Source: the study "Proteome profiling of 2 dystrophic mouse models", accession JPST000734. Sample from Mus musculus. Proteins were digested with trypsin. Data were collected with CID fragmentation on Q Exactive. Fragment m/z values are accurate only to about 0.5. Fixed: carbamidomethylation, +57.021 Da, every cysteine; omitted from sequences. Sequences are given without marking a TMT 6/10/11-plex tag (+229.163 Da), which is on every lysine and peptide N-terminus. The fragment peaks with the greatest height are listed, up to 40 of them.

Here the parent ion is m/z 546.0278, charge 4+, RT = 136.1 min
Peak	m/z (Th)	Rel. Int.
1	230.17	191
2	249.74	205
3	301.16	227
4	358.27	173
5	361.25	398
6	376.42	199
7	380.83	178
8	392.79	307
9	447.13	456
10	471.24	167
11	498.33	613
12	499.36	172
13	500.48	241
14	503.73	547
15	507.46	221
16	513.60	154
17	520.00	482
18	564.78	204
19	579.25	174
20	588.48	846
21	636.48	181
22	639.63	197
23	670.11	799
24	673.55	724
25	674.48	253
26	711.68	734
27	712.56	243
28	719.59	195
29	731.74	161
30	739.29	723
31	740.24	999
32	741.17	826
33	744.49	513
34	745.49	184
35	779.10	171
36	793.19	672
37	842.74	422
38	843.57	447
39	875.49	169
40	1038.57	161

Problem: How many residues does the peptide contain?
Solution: The peptide is 16 residues long.

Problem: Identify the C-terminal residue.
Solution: The residue is arginine (R).

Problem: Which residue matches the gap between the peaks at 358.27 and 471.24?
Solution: The spacing of 112.97 matches leucine or isoleucine (L/I), whose residue mass is 113.08.

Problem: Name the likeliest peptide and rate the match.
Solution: QLSDAVYHYDYVHSVR, probability 0.99

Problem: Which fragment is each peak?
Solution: 249.74 (y4^2); 358.27 (b1); 361.25 (y3); 380.83 (y6^2); 392.79 (y9^3); 447.13 (y10^3); 471.24 (b2); 498.33 (y4); 499.36 (y4 M+1); 503.73 (y12^3); 520.00 (y8^2); 588.48 (y9^2); 670.11 (y10^2); 673.55 (b4); 674.48 (b4 M+1); 711.68 (b10^2); 719.59 (y11^2); 744.49 (b5); 745.49 (b5 M+1); 793.19 (b11^2); 842.74 (b12^2); 843.57 (b6); 875.49 (y7); 1038.57 (y8)